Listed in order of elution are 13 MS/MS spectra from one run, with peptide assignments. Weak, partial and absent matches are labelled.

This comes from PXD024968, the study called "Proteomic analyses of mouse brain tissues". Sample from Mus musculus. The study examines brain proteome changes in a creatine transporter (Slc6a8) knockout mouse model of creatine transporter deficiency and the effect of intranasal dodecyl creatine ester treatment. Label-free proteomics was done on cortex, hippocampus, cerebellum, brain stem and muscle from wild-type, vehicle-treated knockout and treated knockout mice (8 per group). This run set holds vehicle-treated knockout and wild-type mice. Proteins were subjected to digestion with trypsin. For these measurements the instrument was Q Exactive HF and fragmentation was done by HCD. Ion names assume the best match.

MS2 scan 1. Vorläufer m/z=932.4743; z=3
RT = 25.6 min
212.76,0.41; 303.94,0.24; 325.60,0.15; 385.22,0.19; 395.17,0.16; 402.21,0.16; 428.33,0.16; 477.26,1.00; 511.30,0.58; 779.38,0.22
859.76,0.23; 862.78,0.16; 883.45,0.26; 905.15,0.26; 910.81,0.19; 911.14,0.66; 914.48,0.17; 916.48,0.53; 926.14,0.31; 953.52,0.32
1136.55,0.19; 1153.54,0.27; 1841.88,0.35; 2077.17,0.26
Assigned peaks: 385.22: b3; 477.26: b8^2; 511.30: y5; 910.81: precursor-CH4SO^3; 926.14: precursor-H2O^3; 953.52: b8; 1841.88: y16
ID: IRDSLRPDHGQYM[Oxidation]IKVENDHGVAK via the M+1 peak (prob. 0.55); else another sequence or form (prob. 0.45)
Measured neutral mass: 2794.401 Da (M+1 peak)

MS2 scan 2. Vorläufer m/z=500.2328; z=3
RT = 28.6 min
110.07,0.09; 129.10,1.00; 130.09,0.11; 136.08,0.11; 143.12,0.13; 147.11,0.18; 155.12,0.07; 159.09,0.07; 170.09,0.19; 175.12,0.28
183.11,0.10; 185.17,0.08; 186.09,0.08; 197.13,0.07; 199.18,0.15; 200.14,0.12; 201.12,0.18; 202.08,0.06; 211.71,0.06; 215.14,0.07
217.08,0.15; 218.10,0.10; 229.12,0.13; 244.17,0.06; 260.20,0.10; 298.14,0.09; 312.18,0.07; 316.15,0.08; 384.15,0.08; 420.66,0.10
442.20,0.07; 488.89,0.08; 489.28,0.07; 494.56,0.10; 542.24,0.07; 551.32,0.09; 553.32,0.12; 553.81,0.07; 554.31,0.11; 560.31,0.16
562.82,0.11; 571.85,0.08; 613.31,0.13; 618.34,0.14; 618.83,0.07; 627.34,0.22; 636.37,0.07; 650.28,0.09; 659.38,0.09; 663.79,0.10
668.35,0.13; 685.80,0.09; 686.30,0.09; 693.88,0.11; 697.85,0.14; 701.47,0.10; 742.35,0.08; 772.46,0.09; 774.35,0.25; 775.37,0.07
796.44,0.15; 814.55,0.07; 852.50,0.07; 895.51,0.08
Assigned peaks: 175.12: y1; 183.11: b2-NH3; 200.14: b2; 420.66: b8^2; 442.20: y8^2; 489.28: y4; 494.56: precursor-NH3^3; 542.24: y10^2; 560.31: y5; 650.28: y12^2; 659.38: y6; 685.80: y13^2; 686.30: y13^2 13C
ID: KATDAEADVASLNR and a calcium ion in place of two protons (+37.947 Da), position not fixed by the fragments (prob. 0.90)
Measured neutral mass: 1497.677 Da

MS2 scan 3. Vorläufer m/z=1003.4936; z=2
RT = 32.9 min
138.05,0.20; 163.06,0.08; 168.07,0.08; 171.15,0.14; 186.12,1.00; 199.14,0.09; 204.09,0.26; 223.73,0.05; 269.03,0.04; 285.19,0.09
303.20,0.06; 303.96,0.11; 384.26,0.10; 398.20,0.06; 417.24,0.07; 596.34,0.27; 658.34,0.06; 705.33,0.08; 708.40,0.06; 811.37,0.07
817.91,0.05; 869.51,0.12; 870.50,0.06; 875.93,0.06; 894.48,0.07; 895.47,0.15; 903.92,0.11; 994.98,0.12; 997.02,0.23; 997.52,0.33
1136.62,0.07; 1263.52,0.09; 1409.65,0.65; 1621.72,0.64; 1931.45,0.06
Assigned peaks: 171.15: a2; 186.12: int. GK; 199.14: b2; 285.19: y3-H2O; 303.20: y3; 384.26: b4; 398.20: int. GKPD; 417.24: y4; 596.34: b6; 705.33: y11^2; 708.40: y6; 811.37: y13^2; 894.48: y7; 903.92: y15^2; 1409.65: y11; 1621.72: y13
ID: VVGKPDPEC[Carbamidomethyl]EWYKNGVK via the M+1 peak (prob. 0.90)
Modified residues: carbamidomethylation on C9 | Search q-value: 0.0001 | Taxon: Mus musculus | Measured neutral mass: 2004.973 Da (M+1 peak) | Order not shown by the fragments: G3-K4, P5-D6, P7-E10, Y12-K13, G15-K17

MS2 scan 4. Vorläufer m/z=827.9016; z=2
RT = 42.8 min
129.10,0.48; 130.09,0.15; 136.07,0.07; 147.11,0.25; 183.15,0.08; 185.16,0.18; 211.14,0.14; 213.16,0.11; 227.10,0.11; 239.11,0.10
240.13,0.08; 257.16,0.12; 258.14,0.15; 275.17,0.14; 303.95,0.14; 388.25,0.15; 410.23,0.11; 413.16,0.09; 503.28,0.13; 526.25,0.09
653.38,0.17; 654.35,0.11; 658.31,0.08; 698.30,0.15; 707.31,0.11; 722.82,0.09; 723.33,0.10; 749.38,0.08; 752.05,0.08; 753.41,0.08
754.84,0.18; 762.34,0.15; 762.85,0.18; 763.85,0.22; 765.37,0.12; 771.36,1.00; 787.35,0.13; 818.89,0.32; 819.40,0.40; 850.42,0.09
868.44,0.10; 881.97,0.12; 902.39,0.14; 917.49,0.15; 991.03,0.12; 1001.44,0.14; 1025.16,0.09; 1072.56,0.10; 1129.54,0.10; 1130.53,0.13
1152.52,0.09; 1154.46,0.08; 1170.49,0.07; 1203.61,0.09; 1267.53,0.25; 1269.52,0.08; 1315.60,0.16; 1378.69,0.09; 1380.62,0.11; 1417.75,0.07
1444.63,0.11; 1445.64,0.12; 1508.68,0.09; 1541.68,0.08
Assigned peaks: 129.10: y1-H2O; 130.09: y1-NH3; 147.11: y1; 183.15: a2; 211.14: b2; 227.10: int. PE; 257.16: y2-H2O; 258.14: y2-NH3; 275.17: y2; 388.25: y3; 413.16: int. PEGE; 526.25: b5; 654.35: b6; 658.31: y11^2; 722.82: y12^2; 723.33: y12^2 13C; 753.41: b7; 754.84: b13^2; 762.34: y13-H2O^2; 762.85: y13-NH3^2; 771.36: y13^2; 787.35: y6; 818.89: precursor-H2O^2; 819.40: precursor-NH3^2; 850.42: b8-H2O; 868.44: b8; 902.39: y7; 1001.44: y8; 1129.54: y9; 1130.53: b10; 1267.53: b11; 1315.60: y11; 1380.62: b12; 1444.63: y12; 1445.64: y12 13C; 1508.68: b13; 1541.68: y13
ID: IPEGEKVDFDDIQK + a sodium ion in place of a proton (+21.982 Da) (site open) (prob. 0.90)
Taxon: Mus musculus | Measured neutral mass: 1653.789 Da

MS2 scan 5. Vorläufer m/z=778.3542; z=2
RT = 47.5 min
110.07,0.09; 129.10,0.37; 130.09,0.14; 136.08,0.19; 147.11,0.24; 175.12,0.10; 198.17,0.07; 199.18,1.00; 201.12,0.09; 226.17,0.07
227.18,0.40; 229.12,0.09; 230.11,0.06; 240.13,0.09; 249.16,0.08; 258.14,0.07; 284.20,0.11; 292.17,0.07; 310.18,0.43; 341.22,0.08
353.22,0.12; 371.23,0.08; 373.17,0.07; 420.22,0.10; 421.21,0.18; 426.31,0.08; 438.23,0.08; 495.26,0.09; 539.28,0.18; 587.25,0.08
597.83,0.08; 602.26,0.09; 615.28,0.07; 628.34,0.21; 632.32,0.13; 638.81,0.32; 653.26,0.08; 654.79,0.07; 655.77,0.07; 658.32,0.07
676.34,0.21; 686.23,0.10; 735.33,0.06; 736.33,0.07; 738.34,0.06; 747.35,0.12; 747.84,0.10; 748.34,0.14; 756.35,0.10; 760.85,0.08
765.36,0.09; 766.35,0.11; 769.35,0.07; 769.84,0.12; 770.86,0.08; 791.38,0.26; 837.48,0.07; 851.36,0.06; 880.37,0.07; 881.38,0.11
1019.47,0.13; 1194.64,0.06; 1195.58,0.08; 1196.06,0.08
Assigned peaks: 110.07: H immonium; 129.10: y1-H2O; 130.09: y1-NH3; 136.08: Y immonium; 147.11: y1; 199.18: a2; 201.12: int. SI; 227.18: b2; 229.12: int. ID; 230.11: int. TQ; 240.13: int. LGS-H2O; 258.14: int. LGS; 284.20: b3; 292.17: y2-H2O; 310.18: y2; 353.22: b4-H2O; 371.23: b4; 420.22: y3-H2O; 421.21: y3-NH3; 438.23: y3; 539.28: y4; 676.34: y5; 769.35: precursor-H2O^2; 769.84: precursor-NH3^2; 880.37: b8
ID: LLGSIDIDHTQYK, carrying an iron(III) ion in place of three protons (+52.911 Da) at an undetermined site (prob. 0.90)
Measured neutral mass: 1554.694 Da

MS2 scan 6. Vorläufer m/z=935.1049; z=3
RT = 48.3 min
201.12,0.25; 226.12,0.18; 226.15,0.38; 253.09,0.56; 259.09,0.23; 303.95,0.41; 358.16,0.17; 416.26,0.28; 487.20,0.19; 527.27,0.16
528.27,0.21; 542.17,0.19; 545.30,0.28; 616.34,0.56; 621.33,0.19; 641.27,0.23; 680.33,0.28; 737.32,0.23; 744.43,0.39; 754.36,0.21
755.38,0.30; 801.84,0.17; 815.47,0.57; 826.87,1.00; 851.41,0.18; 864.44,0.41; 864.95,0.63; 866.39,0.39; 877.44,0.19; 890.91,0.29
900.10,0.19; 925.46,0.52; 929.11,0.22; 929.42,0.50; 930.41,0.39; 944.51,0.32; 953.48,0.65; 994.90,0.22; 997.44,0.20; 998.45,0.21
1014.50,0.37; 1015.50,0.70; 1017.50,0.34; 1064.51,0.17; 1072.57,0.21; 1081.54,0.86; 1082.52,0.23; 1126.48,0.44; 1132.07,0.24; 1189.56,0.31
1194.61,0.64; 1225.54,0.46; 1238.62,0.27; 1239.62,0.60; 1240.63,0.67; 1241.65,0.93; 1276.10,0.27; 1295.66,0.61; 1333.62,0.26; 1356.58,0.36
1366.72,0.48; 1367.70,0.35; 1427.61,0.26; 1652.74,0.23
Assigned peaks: 253.09: b2; 416.26: y3; 528.27: y4-NH3; 542.17: b4; 545.30: y4; 616.34: y5; 737.32: b11^2; 744.43: y6; 801.84: b12^2; 815.47: y7; 929.11: precursor-H2O^3; 929.42: precursor-NH3^3; 930.41: b14^2; 944.51: y8; 994.90: b15^2; 1072.57: y9; 1276.10: y20^2; 1333.62: y21^2
ID: HDC[Carbamidomethyl]D[Methyl]LLREQYEEEQEAKAELQR (prob. 0.80); else another sequence or form (prob. 0.20)
Measured neutral mass: 2802.293 Da

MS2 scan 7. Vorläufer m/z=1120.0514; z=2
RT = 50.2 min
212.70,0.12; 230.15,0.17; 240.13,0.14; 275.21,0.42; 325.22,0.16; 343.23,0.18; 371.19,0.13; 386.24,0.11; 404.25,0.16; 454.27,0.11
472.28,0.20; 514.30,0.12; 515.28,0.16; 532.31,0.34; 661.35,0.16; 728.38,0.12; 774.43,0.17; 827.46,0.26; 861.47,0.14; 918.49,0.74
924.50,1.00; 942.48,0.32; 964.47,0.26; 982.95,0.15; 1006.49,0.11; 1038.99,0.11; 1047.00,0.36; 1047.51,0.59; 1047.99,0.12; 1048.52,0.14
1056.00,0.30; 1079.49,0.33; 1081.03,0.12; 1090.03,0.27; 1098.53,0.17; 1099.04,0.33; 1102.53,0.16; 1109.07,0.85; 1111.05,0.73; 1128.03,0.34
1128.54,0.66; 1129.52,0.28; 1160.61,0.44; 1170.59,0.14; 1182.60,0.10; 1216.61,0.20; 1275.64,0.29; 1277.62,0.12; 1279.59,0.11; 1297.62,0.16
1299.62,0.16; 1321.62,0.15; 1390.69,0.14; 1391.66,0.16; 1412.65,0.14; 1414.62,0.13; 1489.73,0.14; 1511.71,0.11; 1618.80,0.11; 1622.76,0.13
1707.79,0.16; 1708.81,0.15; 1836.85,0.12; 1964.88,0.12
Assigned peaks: 230.15: b2; 275.21: y2; 325.22: b3-H2O; 343.23: b3; 371.19: int. LEQ; 386.24: y3-H2O; 404.25: y3; 454.27: b4-H2O; 472.28: b4; 514.30: y4-H2O; 515.28: y4-NH3; 532.31: y4; 661.35: y5; 728.38: b6; 774.43: y6; 827.46: b7; 861.47: y7; 918.49: y8; 964.47: b8; 982.95: b17^2; 1047.00: b18^2; 1047.51: b18^2 13C; 1079.49: b9; 1111.05: precursor-H2O^2; 1160.61: y10; 1275.64: y11; 1321.62: b11; 1412.65: y12; 1511.71: y13; 1622.76: y14-NH3; 1707.79: b15; 1964.88: b17
ID: TKLEQQVDDLEGSLEQEKK with a sodium ion in place of a proton (+21.982 Da) (unlocalised) (prob. 0.90)
Measured neutral mass: 2238.088 Da

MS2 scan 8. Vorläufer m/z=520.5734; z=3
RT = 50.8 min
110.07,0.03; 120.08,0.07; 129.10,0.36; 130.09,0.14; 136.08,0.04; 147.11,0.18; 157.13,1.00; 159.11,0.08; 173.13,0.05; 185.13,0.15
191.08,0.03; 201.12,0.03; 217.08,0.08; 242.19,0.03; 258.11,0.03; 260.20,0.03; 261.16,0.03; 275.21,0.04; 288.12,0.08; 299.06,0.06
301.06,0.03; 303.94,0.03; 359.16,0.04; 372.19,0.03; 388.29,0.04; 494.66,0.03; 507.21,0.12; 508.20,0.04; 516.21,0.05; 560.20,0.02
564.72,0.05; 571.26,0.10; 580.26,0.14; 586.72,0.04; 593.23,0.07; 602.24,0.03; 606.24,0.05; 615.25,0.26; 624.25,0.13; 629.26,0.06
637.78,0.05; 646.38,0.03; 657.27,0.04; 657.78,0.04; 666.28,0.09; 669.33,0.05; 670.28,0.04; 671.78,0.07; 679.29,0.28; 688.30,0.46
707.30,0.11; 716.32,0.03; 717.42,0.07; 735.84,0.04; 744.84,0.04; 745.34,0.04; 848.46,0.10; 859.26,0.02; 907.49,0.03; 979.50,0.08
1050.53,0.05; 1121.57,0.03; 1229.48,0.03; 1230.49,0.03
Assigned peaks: 129.10: y1-H2O; 130.09: y1-NH3; 147.11: y1; 157.13: a2; 185.13: b2; 242.19: int. LK; 275.21: y2; 388.29: y3; 629.26: y11-NH3^2; 637.78: y11^2; 646.38: y5; 679.29: y12-H2O^2; 688.30: y12^2; 707.30: b13^2; 717.42: y6; 735.84: y13-H2O^2; 744.84: y13^2; 745.34: y13^2 13C; 848.46: y7; 979.50: y8; 1050.53: y9; 1121.57: y10
ID: AITDAAMMAEELKK with a calcium ion in place of two protons (+37.947 Da) (unlocalised) (prob. 0.90)
Measured neutral mass: 1558.698 Da

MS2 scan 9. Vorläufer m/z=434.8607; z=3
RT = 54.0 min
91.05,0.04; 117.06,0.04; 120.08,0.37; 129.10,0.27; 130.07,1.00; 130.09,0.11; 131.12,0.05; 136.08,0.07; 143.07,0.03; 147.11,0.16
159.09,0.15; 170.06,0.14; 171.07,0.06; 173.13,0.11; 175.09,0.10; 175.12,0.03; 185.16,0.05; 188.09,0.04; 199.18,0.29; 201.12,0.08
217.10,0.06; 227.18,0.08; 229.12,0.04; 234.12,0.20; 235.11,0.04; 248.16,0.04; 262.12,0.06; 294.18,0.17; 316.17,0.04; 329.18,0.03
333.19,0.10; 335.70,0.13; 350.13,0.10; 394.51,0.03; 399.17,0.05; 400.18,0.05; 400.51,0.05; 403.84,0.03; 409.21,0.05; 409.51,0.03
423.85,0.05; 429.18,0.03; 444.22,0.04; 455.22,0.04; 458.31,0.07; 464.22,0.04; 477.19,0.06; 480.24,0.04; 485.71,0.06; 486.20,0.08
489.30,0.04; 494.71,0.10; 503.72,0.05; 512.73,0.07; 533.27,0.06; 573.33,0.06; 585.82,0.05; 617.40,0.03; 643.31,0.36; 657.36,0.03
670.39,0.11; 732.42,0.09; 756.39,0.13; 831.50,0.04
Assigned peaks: 120.08: F immonium; 129.10: y1-H2O; 130.09: y1-NH3; 147.11: y1; 159.09: W immonium; 234.12: a2; 262.12: b2; 316.17: y2-NH3; 333.19: y2; 350.13: y5^2; 429.18: precursor-NH3^3; 512.73: y8-NH3^2
ID: NFDKVLAEWK with an iron(III) ion in place of three protons (+52.911 Da); the site is not settled (prob. 0.40); else another sequence or form (prob. 0.60)
Measured neutral mass: 1301.560 Da

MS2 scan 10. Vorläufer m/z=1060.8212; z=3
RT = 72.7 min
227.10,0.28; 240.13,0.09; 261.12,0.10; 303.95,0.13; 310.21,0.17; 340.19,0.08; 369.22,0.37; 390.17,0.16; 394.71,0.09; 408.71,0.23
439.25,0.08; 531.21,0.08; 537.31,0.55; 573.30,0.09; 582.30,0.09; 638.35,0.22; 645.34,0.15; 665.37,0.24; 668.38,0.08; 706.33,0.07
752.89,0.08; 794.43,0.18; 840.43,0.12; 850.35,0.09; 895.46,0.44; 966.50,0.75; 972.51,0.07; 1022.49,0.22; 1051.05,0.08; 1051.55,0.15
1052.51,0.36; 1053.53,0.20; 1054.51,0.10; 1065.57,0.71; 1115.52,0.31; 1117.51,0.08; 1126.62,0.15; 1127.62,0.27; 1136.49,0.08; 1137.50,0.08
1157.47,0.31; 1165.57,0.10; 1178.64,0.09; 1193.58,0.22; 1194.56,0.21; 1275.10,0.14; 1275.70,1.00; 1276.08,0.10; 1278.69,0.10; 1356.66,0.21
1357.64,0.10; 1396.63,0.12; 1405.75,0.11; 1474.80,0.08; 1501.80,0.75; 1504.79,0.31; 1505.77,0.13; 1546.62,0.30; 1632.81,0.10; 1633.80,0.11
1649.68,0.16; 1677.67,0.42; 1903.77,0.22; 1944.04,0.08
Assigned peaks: 227.10: int. PE; 240.13: b3-H2O; 261.12: int. PY; 310.21: int. PIV; 340.19: int. EPI; 369.22: y3; 390.17: int. PYE; 439.25: int. EPIV; 537.31: y5; 638.35: y12^2; 665.37: y6; 794.43: y7; 850.35: b8; 895.46: y8; 966.50: y9; 1065.57: y10; 1178.64: y11; 1194.56: y22^2; 1275.70: y12; 1276.08: y23^2; 1501.80: y14
ID: VSAENEYGVGEPYEMPEPIVATEQPAPPR with an aluminium ion in place of three protons (+23.958 Da) (unlocalised) (prob. 0.90)
Taxon: Mus musculus | Measured neutral mass: 3179.442 Da

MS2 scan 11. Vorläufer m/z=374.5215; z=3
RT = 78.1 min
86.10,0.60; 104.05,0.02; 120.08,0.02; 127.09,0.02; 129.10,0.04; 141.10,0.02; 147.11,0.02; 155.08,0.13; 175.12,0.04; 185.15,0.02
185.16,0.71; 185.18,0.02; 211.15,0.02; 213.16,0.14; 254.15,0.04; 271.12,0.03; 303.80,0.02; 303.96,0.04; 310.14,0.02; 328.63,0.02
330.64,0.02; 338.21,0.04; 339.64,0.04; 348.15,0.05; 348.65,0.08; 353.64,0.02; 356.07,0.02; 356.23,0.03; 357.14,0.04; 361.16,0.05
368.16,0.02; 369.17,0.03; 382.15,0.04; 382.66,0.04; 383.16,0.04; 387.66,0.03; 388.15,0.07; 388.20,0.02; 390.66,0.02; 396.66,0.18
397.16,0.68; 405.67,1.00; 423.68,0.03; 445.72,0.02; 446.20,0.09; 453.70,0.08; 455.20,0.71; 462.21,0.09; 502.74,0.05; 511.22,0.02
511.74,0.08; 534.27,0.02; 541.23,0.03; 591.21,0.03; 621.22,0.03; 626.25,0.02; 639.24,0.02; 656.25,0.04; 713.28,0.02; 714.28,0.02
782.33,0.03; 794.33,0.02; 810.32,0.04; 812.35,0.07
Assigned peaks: 86.10: L/I immonium; 185.16: a2; 213.16: b2; 254.15: int. PGV; 303.80: y9^3; 639.24: y6-NH3; 656.25: y6; 794.33: y8-H2O; 812.35: y8
ID: VLPGVDALSNV + a calcium ion in place of two protons (+37.947 Da) (site open) (prob. 0.40); else another sequence or form (prob. 0.60)
Measured neutral mass: 1120.543 Da

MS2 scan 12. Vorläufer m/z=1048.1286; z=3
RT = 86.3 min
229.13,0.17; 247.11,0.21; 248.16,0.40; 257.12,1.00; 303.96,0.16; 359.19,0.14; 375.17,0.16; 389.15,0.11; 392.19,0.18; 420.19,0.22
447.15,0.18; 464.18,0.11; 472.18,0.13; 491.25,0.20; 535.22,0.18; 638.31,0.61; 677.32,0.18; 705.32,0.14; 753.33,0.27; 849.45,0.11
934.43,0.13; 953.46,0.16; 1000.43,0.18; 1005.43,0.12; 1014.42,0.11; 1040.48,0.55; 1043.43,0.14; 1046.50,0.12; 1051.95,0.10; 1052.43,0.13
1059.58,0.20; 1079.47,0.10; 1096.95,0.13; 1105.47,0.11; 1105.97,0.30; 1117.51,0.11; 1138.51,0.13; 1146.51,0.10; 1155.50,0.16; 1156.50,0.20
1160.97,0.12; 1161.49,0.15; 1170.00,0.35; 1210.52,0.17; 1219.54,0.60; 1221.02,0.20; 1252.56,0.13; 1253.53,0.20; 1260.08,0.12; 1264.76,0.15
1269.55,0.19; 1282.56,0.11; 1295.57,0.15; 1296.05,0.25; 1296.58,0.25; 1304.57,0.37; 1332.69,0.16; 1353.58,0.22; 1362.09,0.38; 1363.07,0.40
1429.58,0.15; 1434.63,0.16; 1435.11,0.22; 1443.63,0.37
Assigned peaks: none
ID: unidentified
Measured neutral mass: 3141.364 Da

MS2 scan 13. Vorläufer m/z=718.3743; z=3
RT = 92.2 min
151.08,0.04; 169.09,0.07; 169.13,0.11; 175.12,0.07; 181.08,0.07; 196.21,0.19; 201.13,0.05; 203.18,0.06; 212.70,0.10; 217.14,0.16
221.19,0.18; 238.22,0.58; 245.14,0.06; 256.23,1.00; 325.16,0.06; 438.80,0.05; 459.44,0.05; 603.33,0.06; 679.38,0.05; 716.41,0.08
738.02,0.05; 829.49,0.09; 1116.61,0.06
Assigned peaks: 175.12: y1; 217.14: a2; 245.14: b2; 603.33: y4; 716.41: y5; 829.49: y6; 1116.61: y9
ID: LMEEYEKLASELLEWIR via the M+1 peak (prob. 0.90)
Modified residues: none | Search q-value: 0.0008 | Taxon: Mus musculus | Measured neutral mass: 2152.101 Da (M+1 peak) | Order not shown by the fragments: L1-M2, E3-L8, A9-E11, E14-I16